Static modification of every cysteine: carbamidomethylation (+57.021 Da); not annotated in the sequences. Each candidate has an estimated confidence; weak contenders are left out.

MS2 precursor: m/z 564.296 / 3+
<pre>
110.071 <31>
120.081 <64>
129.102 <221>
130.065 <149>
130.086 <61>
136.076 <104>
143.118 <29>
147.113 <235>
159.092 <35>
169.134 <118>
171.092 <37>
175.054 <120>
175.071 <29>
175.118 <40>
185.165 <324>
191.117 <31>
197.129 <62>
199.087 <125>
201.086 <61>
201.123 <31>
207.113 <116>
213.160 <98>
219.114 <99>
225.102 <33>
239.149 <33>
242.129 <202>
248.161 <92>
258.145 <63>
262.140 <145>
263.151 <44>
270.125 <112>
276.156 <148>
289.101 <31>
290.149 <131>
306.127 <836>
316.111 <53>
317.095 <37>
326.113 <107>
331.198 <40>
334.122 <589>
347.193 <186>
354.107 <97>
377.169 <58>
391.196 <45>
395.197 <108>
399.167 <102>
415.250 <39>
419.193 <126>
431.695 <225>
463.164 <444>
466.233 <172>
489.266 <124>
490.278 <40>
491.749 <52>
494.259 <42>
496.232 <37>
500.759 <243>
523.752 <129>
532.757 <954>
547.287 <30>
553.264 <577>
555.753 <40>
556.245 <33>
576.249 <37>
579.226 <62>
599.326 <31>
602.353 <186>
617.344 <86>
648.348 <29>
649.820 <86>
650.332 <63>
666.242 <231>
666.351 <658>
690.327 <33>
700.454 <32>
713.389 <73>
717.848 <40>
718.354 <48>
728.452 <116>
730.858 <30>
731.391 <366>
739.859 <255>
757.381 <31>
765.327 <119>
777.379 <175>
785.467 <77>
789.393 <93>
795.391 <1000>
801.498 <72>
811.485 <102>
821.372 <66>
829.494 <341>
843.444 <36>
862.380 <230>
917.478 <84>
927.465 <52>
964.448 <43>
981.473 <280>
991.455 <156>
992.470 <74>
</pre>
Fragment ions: {"147.11": "y(1) +K", "262.14": "y(2) +D", "377.17": "y(3) +D", "579.23": "y(5) +SD", "765.33": "y(7) +VS", "862.38": "y(8) +P", "431.70": "y(8)(2+)", "690.33": "y(12)(2+)", "739.86": "y(13)(2+) +V", "789.39": "y(14)(2+) +V", "213.16": "b(2) +LV", "728.45": "b(6)", "829.49": "b(7) +T", "415.25": "b(7)(2+)", "129.10": "y(1)-H2O", "130.09": "y(1)-NH3", "730.86": "y(13)-H2O(2+)", "811.49": "b(7)-H2O", "185.17": "a(2)", "700.45": "a(6)", "801.50": "a(7)", "136.08": "imm Y"}
Possible peptides: {"LVVRPYTPVSSDDDK": 0.99}
Modified residues: none
Calculated monoisotopic mass: 1689.8574 Da
Explained intensity: 21%
Bond coverage: 10 of 14
Neutral mass: 1689.866 Da
Residues whose order the peaks leave open: R4-Y6, V9-S10, S11-D12
Probable co-eluting peptide: M(+15.99)WELSAM(+15.99)TK [z=2] - y(2) 248.16, b(2) 334.12, y(3) 395.20, b(3) 463.16, y(4) 466.23, y(5) 553.26, b(4) 576.25, y(6) 666.35, y(7) 795.39, y(8) 981.47

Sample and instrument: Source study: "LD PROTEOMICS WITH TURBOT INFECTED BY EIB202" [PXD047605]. The sample was taken from Scophthalmus maximus. The proteins were cleaved with trypsin. Instrument: Q Exactive HF, HCD.